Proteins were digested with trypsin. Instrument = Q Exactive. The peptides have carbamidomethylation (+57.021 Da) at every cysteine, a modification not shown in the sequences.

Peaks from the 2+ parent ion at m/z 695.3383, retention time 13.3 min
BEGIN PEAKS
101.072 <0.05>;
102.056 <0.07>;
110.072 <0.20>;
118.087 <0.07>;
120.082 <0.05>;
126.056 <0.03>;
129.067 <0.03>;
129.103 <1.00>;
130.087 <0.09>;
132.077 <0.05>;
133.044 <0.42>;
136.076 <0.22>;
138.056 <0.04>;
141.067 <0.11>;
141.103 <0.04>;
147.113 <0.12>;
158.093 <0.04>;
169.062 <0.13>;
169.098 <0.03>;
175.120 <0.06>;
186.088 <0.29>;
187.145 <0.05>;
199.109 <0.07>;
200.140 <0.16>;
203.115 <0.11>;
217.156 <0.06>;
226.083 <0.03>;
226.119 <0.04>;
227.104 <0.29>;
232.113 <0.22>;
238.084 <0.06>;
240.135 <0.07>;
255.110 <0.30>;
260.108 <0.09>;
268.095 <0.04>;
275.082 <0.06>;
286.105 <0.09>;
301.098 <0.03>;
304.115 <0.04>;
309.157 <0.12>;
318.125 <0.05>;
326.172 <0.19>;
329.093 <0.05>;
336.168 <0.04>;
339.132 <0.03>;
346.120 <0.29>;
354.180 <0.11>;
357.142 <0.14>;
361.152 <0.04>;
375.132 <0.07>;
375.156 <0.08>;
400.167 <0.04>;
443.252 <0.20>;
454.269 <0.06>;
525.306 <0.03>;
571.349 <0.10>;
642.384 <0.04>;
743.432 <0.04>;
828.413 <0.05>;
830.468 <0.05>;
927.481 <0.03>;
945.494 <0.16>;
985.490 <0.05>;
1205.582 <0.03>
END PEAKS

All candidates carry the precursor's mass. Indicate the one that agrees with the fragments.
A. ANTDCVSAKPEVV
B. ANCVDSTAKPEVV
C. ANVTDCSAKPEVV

B, ANCVDSTAKPEVV. Matches (b and y ions) = 6 for A, 10 for B and 6 for C.

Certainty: secure, 99%
Peak labels: {"102.056": "imm E", "118.087": "y1", "133.044": "imm C(cam)", "158.093": "a2", "169.062": "b2-NH3", "186.088": "b2", "217.156": "y2", "286.105": "int(DST-H2O)", "304.115": "int(DST)", "318.125": "a3", "326.172": "int(PEV)", "329.093": "b3-NH3", "346.120": "b3", "375.132": "int(CVD)", "375.156": "int(DSTA)", "443.252": "y4", "454.269": "int(KPEV)", "571.349": "y5", "642.384": "y6", "743.432": "y7", "830.468": "y8", "927.481": "y9-H2O", "945.494": "y9"}